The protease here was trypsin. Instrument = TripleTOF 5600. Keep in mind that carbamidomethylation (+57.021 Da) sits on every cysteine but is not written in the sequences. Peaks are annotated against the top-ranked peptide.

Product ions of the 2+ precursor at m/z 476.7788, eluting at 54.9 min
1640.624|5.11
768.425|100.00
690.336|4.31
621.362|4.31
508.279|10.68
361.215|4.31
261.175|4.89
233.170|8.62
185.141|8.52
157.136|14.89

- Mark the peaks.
  157.136  a2
361.215  y3
508.279  y4
621.362  y5
768.425  y6

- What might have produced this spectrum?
  AIFLFVDK, 99%